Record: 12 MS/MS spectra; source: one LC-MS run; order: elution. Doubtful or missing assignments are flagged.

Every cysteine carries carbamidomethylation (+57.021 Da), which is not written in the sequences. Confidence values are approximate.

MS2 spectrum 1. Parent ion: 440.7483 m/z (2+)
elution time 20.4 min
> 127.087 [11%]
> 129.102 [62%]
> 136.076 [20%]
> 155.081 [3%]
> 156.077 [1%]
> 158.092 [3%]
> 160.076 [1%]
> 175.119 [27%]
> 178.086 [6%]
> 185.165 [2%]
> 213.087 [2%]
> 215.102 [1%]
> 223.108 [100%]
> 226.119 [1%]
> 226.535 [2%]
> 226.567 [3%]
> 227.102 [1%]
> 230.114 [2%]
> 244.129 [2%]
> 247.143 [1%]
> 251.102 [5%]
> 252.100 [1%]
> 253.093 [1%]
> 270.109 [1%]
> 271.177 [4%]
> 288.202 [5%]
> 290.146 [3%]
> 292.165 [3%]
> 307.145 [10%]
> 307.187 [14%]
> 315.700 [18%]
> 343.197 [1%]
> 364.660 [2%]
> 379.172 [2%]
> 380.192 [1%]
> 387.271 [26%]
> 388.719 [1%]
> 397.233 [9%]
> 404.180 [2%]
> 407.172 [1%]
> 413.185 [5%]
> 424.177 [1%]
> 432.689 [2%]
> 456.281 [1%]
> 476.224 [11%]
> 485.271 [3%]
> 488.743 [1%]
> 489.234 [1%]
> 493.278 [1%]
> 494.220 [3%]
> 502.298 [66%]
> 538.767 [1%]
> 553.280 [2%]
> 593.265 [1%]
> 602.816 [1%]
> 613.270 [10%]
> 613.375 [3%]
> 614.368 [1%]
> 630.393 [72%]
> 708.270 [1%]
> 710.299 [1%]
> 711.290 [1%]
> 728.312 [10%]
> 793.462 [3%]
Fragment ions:
mz,ion
136.076,immonium Y
158.092,y1-NH3
175.119,y1
215.102,int(DV)
223.108,a2
244.129,int(KD)
251.102,b2
271.177,y2-NH3
288.202,y2
292.165,int(YK)
307.187,y5-NH3^2+
315.700,y5^2+
343.197,int(KDV)
387.271,y3
388.719,y6-NH3^2+
397.233,y6^2+
456.281,int(KDVI)
485.271,y4-NH3
494.220,b4
502.298,y4
630.393,y5
793.462,y6
Best candidate: SYKDVIR
Est. probability: 99%
Other possibilities: none
Monoisotopic mass: 879.4814 Da; Precursor error: +0.7 ppm; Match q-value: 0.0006

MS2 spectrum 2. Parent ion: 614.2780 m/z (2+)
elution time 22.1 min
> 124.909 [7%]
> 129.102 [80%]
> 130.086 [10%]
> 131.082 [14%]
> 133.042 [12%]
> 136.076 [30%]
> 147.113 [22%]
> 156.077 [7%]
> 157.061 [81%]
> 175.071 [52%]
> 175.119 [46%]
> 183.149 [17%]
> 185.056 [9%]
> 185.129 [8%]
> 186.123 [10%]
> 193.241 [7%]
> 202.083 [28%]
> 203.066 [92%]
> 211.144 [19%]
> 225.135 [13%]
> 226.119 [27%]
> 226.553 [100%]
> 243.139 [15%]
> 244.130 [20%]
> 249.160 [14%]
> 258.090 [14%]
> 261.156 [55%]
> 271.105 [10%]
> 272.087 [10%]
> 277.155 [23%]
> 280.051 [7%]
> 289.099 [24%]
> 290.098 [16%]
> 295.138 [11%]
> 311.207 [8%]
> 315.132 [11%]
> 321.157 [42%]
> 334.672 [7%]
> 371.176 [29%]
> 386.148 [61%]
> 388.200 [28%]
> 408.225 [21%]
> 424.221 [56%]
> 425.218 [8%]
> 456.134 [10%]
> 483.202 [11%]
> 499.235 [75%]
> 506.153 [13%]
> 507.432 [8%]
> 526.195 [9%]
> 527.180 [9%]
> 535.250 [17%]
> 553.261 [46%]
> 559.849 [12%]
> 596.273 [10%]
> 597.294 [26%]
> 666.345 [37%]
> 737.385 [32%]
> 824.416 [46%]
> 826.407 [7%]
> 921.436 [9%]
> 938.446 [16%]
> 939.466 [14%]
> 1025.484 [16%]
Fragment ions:
mz,ion
129.102,y1-H2O
130.086,y1-NH3
136.076,immonium Y
147.113,y1
175.071,a2
185.056,b2-H2O
203.066,b2
244.130,y2-NH3
261.156,y2
272.087,b3-H2O
290.098,b3
424.221,y3
535.250,y4-H2O
553.261,y4
666.345,y5
737.385,y6
824.416,y7
921.436,y8-NH3
1025.484,y9
Best candidate: SDSNSALEYNK
Est. probability: 99%
Other possibilities: none
Monoisotopic mass: 1226.5415 Da; Precursor error: -0.1 ppm; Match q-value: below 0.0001

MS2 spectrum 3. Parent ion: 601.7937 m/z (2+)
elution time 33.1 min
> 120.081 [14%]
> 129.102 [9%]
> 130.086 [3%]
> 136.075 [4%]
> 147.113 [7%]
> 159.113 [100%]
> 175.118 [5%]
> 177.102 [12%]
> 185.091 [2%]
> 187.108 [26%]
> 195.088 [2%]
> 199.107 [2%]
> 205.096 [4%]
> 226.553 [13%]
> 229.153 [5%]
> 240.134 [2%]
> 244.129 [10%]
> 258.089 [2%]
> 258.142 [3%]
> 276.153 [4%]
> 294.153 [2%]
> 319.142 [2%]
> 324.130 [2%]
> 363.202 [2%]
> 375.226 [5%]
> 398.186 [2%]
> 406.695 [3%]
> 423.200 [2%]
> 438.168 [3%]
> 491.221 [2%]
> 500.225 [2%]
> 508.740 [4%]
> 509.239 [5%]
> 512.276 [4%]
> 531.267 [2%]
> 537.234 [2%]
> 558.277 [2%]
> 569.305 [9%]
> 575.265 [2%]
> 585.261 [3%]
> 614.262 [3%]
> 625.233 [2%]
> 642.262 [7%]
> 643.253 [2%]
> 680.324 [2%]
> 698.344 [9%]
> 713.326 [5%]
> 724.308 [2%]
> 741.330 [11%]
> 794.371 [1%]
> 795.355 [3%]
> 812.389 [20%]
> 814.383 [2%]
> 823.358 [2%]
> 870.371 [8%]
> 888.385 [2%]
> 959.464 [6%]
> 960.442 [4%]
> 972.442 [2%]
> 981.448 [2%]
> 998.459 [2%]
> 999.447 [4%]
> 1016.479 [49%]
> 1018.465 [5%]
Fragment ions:
mz,ion
120.081,immonium F
129.102,y1-H2O
130.086,y1-NH3
147.113,y1
159.113,a2
177.102,int(GF-CO)
187.108,b2
195.088,int(GH)
205.096,int(GF)
244.129,b3
258.142,y2-H2O
276.153,y2
294.153,int(GHV)
319.142,int(GFN)
324.130,int(EGH)
375.226,y3
398.186,y7-NH3^2+
406.695,y7^2+
423.200,int(EGHV)
500.225,y9-NH3^2+
508.740,y9^2+
509.239,y9^2+ isotope
512.276,y4
558.277,y10^2+
569.305,y5
680.324,y6-H2O
698.344,y6
794.371,y7-H2O
795.355,y7-NH3
812.389,y7
959.464,y8
998.459,y9-H2O
999.447,y9-NH3
1016.479,y9
Best candidate: SVGFNEGHVEK
Est. probability: 99%
Other possibilities: none
Monoisotopic mass: 1201.5728 Da; Precursor error: +0.1 ppm; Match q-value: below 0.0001

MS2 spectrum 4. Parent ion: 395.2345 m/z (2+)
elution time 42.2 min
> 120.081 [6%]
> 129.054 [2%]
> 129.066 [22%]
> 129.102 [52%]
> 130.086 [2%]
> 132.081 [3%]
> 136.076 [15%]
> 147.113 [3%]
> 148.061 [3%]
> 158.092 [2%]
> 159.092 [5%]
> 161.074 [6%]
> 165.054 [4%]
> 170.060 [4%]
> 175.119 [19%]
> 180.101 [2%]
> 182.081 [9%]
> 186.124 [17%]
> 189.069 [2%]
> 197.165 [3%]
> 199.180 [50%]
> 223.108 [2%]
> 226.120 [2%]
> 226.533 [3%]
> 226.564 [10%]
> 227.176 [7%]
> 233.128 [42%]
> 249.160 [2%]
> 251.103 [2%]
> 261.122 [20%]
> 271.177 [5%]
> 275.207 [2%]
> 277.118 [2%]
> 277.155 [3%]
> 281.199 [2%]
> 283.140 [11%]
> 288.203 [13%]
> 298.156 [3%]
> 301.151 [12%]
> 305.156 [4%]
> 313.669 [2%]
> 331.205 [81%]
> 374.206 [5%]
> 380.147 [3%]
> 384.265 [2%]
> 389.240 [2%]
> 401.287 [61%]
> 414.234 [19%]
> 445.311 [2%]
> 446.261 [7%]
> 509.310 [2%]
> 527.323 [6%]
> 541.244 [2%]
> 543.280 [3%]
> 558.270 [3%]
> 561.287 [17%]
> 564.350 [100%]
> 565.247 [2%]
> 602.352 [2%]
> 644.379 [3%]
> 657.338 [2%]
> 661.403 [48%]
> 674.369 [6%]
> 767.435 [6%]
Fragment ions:
mz,ion
129.066,b2
136.076,immonium Y
158.092,y1-NH3
175.119,y1
199.180,int(IL-CO)
226.120,b3
227.176,int(IL)
233.128,int(PY-CO)
249.160,int(YI-CO)
261.122,int(PY)
271.177,y2-NH3
277.155,int(YI)
288.203,y2
331.205,y5^2+
374.206,int(PYI)
384.265,y3-NH3
401.287,y3
564.350,y4
644.379,y5-NH3
661.403,y5
Best candidate: GAPYILR
Est. probability: 98%
Other possibilities: none
Monoisotopic mass: 788.4545 Da; Precursor error: -0.0 ppm; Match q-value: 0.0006

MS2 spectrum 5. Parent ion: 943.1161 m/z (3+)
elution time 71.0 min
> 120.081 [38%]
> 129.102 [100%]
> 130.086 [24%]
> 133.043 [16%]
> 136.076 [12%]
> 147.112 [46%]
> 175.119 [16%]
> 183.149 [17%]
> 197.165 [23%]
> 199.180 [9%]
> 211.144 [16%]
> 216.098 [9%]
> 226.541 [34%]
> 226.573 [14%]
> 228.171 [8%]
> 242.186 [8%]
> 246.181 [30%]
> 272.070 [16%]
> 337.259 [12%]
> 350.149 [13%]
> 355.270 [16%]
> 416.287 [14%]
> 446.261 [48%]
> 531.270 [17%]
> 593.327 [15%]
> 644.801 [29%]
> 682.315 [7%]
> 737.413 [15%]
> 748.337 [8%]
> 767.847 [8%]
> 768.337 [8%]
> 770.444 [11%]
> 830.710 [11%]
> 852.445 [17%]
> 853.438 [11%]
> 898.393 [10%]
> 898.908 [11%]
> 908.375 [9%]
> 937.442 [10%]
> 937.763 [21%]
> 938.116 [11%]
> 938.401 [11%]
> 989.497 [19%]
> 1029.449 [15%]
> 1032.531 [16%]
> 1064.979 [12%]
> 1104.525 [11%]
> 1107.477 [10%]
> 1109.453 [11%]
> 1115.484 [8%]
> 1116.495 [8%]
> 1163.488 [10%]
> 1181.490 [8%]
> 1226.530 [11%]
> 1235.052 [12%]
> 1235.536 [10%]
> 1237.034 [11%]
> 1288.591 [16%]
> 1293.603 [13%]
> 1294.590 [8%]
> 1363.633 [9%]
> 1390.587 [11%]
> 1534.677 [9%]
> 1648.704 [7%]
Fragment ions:
mz,ion
120.081,immonium F
129.102,y1-H2O
130.086,y1-NH3
136.076,immonium Y
147.112,y1
216.098,int(NT)
228.171,y2-H2O
242.186,b2
246.181,y2
337.259,b3-H2O
355.270,b3
416.287,y4
644.801,y11-H2O^2+
682.315,y12^2+
737.413,y7
767.847,y14^2+
770.444,b7
852.445,y8
898.393,y16^2+
937.442,precursor-NH3^3+
989.497,y9
1029.449,y18^2+
1032.531,b9
1064.979,y19^2+
1104.525,y10
1115.484,y20^2+
1116.495,b20-NH3^2+
1226.530,b22-NH3^2+
1235.052,b22^2+
1237.034,y22^2+
1288.591,y11-H2O
1293.603,y23^2+
1363.633,y12
1534.677,y14
1648.704,y15
Best candidate: KLLENTAFDFNGNGW[Oxidation]DHDTGYGLVK
Est. probability: 75%
Other possibilities: none

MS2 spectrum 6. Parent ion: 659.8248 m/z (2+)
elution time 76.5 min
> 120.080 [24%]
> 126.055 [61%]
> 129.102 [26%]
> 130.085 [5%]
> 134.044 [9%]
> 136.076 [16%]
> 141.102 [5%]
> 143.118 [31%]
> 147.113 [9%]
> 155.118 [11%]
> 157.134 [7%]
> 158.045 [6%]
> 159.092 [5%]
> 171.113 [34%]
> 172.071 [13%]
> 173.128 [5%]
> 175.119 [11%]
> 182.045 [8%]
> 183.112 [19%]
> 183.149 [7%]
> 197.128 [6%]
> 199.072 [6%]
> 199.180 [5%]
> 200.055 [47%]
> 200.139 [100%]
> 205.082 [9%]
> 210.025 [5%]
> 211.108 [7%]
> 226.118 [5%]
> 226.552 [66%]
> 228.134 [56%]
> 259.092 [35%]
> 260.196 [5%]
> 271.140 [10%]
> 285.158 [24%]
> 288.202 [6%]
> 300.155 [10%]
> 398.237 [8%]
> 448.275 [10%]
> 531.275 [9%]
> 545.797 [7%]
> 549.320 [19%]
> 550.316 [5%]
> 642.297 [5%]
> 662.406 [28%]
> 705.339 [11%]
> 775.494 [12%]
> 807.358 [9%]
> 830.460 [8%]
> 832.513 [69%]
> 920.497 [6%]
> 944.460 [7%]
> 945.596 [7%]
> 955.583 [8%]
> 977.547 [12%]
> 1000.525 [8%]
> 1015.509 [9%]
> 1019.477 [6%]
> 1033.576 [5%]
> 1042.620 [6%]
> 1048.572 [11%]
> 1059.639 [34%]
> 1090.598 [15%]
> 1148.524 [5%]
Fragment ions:
mz,ion
120.080,immonium F
134.044,y1
143.118,a2
171.113,b2
205.082,y2
300.155,b3
1000.525,b9
1148.524,y10
Best candidate: VAEIVHFGFNAD
Est. probability: 65%
Other possibilities: none

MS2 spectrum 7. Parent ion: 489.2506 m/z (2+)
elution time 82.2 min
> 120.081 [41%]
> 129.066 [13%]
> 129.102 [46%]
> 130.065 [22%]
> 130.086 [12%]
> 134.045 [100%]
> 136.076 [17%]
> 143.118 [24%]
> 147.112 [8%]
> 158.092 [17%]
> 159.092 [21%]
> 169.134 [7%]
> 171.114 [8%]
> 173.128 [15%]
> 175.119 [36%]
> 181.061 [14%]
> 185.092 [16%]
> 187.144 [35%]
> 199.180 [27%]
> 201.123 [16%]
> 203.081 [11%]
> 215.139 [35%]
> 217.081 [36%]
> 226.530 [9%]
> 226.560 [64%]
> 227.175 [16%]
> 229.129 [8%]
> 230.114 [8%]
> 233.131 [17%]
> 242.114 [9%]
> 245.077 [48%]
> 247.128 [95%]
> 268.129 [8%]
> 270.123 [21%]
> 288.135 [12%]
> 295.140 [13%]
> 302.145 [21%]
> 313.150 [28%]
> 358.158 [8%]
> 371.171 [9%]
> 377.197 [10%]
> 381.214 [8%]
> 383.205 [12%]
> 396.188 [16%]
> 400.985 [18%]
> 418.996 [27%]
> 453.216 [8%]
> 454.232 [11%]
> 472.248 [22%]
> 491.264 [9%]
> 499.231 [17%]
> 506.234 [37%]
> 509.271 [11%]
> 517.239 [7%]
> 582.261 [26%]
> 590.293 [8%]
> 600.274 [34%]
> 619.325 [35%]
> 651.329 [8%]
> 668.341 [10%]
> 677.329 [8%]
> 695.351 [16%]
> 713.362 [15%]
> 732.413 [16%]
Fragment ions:
mz,ion
129.066,b2
134.045,y1
159.092,immonium W
230.114,b3
247.128,y2
313.150,b4-H2O
499.231,b5-H2O
517.239,b5
600.274,b6-H2O
713.362,b7-H2O
Best candidate: AGTTWTIID
Est. probability: 98%
Other possibilities: none
Monoisotopic mass: 976.4866 Da; Precursor error: +0.1 ppm; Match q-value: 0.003

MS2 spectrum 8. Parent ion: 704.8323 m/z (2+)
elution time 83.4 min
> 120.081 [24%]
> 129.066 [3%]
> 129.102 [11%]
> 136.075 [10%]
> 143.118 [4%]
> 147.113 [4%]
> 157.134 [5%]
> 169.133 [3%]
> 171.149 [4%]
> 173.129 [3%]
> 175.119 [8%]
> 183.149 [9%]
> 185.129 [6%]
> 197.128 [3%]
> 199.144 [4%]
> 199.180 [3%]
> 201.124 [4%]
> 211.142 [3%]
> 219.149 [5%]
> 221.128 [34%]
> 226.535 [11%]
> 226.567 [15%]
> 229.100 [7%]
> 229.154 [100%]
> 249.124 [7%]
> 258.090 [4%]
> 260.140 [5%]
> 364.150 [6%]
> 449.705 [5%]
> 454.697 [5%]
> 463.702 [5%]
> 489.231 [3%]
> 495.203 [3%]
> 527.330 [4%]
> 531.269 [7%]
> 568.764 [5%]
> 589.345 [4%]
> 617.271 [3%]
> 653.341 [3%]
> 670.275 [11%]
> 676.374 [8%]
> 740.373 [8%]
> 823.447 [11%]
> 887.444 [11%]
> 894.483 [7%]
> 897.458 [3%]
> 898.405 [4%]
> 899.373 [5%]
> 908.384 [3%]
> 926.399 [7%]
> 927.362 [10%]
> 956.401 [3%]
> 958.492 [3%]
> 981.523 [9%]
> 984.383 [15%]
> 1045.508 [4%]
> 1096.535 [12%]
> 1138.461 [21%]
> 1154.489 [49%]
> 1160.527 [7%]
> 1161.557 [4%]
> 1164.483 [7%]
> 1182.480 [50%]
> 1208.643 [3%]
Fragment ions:
mz,ion
120.081,immonium F
175.119,y1
221.128,a2
249.124,b2
364.150,b3
589.345,y5-CH4SO
653.341,y5
676.374,y6-CH4SO
740.373,y6
823.447,y7-CH4SO
887.444,y7
894.483,y8-CH4SO
956.401,b9-H2O
958.492,y8
1045.508,y9
1096.535,y10-CH4SO
1160.527,y10
Best candidate: TFDSAFSFAM[Oxidation]IR
Est. probability: 85%
Other possibilities: none
Monoisotopic mass: 1407.6493 Da; Precursor error: +0.5 ppm; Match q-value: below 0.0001

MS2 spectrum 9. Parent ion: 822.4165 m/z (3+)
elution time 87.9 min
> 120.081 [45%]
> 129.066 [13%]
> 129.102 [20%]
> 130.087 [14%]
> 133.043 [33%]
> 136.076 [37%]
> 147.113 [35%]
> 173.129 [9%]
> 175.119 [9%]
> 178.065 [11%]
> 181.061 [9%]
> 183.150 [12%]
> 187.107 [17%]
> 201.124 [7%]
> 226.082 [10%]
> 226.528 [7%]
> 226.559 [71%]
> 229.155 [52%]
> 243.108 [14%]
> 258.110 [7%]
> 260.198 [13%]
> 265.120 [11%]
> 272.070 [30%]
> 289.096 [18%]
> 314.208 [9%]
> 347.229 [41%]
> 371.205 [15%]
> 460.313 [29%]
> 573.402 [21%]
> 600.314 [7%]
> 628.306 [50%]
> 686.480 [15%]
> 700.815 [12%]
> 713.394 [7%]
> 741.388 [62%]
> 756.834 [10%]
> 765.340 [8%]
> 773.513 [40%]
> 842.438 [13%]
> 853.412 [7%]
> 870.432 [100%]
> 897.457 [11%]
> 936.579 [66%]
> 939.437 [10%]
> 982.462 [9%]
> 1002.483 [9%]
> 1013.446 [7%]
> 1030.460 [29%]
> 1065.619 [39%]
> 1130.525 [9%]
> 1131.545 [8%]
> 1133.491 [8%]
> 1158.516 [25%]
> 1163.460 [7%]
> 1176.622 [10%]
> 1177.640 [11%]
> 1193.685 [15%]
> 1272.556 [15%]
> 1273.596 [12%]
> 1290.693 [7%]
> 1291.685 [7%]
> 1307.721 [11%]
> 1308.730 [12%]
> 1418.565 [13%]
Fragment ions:
mz,ion
129.102,y1-H2O
130.087,y1-NH3
133.043,immonium C(cam)
136.076,immonium Y
147.113,y1
173.129,int(SL-CO)
187.107,a2
201.124,int(SL)
243.108,int(QN)
258.110,int(QE)
260.198,y2
289.096,int(CQ)
314.208,int(SLL)
347.229,y3
371.205,b3
460.313,y4
573.402,y5
600.314,a5
628.306,b5
686.480,y6
700.815,b11^2+
713.394,a6
741.388,b6
765.340,b12^2+
773.513,y7
842.438,a7
853.412,b7-NH3
870.432,b7
936.579,y8
1013.446,b8-NH3
1030.460,b8
1065.619,y9
1130.525,a9
1158.516,b9
1193.685,y10
1272.556,b10
1290.693,y11-NH3
1291.685,y11-NH3 isotope
1307.721,y11
1308.730,y11 isotope
Best candidate: DVRQEIECQNQEYSLLLSIK
Est. probability: 99%
Other possibilities: none
Monoisotopic mass: 2464.2268 Da; Precursor error: +0.4 ppm; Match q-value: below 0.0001

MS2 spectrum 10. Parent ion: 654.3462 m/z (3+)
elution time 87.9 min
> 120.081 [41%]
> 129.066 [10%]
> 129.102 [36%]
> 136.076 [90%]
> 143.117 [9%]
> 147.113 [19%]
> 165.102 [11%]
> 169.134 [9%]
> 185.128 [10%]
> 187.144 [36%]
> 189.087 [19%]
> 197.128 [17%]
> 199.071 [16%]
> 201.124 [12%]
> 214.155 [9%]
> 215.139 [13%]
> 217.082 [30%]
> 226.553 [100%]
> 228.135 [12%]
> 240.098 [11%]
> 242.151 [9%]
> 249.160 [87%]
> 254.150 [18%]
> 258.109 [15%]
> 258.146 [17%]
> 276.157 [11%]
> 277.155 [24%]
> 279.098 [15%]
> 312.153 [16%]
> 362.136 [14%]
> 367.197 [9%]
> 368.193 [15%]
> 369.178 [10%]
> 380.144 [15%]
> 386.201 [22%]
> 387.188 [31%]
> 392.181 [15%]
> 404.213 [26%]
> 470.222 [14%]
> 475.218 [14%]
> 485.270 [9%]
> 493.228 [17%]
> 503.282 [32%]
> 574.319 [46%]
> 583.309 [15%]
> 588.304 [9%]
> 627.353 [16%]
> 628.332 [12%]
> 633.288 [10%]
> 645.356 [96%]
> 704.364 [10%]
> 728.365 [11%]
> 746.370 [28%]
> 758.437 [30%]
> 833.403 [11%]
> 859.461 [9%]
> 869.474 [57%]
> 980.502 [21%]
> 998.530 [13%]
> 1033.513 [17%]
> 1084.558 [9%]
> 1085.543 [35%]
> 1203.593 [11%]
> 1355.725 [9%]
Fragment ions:
mz,ion
129.102,y1-H2O
136.076,immonium Y
147.113,y1
169.134,int(T[Dehydrated]L-CO)
185.128,int(IA)
187.144,int(TL-CO)
189.087,int(DT-CO)
197.128,int(T[Dehydrated]L)
199.071,int(DT-H2O)
201.124,int(LS)
214.155,int(QI-CO)
215.139,int(TL)
217.082,int(DT)
228.135,int(VQ)
240.098,int(EQ-H2O)
242.151,int(QI)
249.160,a2
254.150,int(LGT[Dehydrated])
258.109,int(EQ)
258.146,y2-H2O
276.157,y2
277.155,b2
279.098,int(YD)
362.136,int(YDT-H2O)
380.144,int(YDT)
386.201,y3-H2O
387.188,y3-NH3
392.181,b3
404.213,y3
475.218,b4-H2O
485.270,y4-H2O
493.228,b4
503.282,y4
574.319,y5
588.304,b5-H2O
627.353,y6-H2O
628.332,y6-NH3
645.356,y6
728.365,b7-H2O
746.370,b7
758.437,y7
859.461,b8
869.474,y8-NH3
1084.558,y10-H2O
1085.543,y10-NH3
1203.593,b11
1355.725,y13
Best candidate: IYDTLGT[Dehydrated]LSEQIAAVQEK
Est. probability: 70%
Other possibilities: IYDTLGTLSE[Dehydrated]QIAAVQEK 10%; IYDTLGTLS[Dehydrated]EQIAAVQEK 5%
Localization is not certain.

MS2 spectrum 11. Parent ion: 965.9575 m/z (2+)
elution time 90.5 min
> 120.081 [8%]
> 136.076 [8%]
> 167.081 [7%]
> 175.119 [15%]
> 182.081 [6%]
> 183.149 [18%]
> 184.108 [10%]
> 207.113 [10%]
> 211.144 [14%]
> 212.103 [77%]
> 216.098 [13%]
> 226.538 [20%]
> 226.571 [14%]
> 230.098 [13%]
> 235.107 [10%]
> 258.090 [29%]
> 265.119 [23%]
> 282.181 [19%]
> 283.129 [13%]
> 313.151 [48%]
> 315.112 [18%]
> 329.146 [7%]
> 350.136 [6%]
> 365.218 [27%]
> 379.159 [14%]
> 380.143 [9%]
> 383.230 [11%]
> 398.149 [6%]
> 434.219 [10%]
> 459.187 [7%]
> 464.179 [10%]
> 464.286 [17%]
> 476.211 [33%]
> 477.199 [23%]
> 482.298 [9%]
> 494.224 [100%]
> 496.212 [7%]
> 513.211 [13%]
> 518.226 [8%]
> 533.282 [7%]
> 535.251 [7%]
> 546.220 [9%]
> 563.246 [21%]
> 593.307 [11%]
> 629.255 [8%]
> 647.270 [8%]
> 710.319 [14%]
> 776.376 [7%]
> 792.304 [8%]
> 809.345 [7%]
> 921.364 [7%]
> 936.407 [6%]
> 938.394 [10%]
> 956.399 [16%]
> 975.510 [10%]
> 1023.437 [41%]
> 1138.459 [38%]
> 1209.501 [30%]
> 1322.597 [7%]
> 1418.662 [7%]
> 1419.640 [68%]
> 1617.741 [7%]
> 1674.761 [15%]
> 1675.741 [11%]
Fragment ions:
mz,ion
120.081,immonium F
136.076,immonium Y
182.081,y1
207.113,a2
235.107,b2
265.119,y2-H2O
282.181,int(PIA)
283.129,y2
313.151,int(PNT)
329.146,int(DNV)
350.136,b3
379.159,y3-H2O
380.143,y3-NH3
383.230,int(PIAT)
464.179,b4
476.211,y4-H2O
477.199,y4-NH3
482.298,int(PIATV)
494.224,y4
535.251,a5
546.220,b5-NH3
563.246,b5
647.270,b6-NH3
809.345,b7-H2O
938.394,b8-H2O
956.399,b8
975.510,y9
Best candidate: SFDNVTYEPIATVPNTY
Est. probability: 99%
Other possibilities: none
Monoisotopic mass: 1929.8996 Da; Precursor error: +0.4 ppm; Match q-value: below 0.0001

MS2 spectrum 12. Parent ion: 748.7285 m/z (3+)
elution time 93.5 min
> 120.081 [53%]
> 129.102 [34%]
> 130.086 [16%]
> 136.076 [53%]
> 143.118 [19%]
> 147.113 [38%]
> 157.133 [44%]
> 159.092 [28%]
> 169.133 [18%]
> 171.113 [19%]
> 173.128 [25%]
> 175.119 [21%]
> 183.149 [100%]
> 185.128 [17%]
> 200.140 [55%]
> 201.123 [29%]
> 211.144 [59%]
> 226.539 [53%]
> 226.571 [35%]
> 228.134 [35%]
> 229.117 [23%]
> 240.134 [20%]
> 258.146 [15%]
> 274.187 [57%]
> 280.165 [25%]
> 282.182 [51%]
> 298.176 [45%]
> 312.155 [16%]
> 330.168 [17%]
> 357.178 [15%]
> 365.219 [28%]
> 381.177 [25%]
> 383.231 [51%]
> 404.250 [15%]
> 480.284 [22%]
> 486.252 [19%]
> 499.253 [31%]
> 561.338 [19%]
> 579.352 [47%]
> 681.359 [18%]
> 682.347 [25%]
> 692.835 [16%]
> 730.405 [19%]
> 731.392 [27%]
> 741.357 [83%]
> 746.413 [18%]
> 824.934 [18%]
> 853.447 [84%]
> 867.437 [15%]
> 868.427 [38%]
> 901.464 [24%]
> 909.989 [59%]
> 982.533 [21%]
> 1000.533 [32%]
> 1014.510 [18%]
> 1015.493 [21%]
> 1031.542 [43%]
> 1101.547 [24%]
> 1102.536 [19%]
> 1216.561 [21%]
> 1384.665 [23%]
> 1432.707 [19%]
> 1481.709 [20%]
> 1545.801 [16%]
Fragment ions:
mz,ion
120.081,immonium F
129.102,y1-H2O
130.086,y1-NH3
136.076,immonium Y
147.113,y1
157.133,a2
159.092,immonium W
185.128,b2
240.134,int(SAV-H2O)
258.146,int(SAV)
280.165,int(TPV-H2O)
282.182,b3
298.176,int(TPV)
365.219,int(VPPA)
381.177,int(PPAN[Deamidated])
383.231,int(PLAT)
404.250,y4
480.284,int(PLATP)
579.352,int(PLATPV)
681.359,y6
692.835,y12^2+
741.357,y13^2+
867.437,y7
1014.510,y8
1101.547,y9
1216.561,y10
1384.665,y12
1481.709,y13
1545.801,b15-H2O
Best candidate: AIPLATPVPPAN[Deamidated]SFWYNSAVK
Est. probability: 50%
Other possibilities: AIPLATPVPPANSFWYN[Deamidated]SAVK 40%
Localization is not certain.

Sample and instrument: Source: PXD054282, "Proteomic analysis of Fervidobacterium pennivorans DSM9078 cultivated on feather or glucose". Source organism: Fervidobacterium pennivorans DSM 9078. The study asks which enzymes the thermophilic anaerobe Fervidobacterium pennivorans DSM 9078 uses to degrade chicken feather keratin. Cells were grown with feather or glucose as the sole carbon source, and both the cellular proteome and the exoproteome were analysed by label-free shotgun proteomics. Sample conditions: strain: DSM 9078; genome: CP003260. Enzyme used for proteolysis: trypsin. Instrument used: Orbitrap Exploris 480.